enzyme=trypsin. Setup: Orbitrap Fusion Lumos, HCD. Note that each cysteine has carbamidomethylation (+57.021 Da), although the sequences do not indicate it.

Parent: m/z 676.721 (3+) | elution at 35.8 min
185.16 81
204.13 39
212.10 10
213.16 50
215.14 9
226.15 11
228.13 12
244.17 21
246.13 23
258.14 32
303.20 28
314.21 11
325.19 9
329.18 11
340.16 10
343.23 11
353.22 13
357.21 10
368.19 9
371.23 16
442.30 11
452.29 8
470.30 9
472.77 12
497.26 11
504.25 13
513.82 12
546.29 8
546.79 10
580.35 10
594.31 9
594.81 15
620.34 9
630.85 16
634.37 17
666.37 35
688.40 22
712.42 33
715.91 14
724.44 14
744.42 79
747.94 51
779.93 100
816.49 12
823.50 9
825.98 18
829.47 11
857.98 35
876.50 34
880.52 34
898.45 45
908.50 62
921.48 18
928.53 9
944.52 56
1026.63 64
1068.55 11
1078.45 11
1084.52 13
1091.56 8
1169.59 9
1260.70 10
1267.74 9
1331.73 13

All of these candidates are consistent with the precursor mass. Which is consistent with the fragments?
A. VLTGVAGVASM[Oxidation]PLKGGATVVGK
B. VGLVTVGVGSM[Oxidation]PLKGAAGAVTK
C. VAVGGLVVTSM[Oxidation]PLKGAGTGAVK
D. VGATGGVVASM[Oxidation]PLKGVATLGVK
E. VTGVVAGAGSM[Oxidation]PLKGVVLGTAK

The answer is VLTGVAGVASM[Oxidation]PLKGGATVVGK, option A. Count of matched b and y ions: 20 for A, 2 for B, 0 for C, 3 for D and 2 for E.

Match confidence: very high, 99%
Ions assigned:
ion	m/z
y2	204.13
y3	303.20
y8	688.40
y9	816.49
y11	1026.63
y11^2	513.82
y13	1260.70
y13^2	630.85
y14	1331.73
y14^2	666.37
y15^2	715.91
y16^2	744.42
y17^2	779.93
y18^2	829.47
y19^2	857.98
y20^2	908.50
b2	213.16
b3	314.21
b4	371.23
b5	470.30
y14-CH4SO	1267.74
y14-CH4SO^2	634.37
y16-CH4SO^2	712.42
y17-CH4SO^2	747.94
y19-CH4SO^2	825.98
y20-CH4SO^2	876.50
b4-H2O	353.22
b5-H2O	452.29
b7-H2O	580.35
a2	185.16
a4	343.23
a5	442.30
internal-LT	215.14
internal-GVA	228.13
internal-TGV	258.14
internal-TGVA	329.18
internal-TVVG	357.21
Probably co-isolated: SPKPVASCAWPVQAGM[Oxidation]VVK/3 at m/z 676.68, with y6 620.34, b9 898.45, y9 944.52, b10 1084.52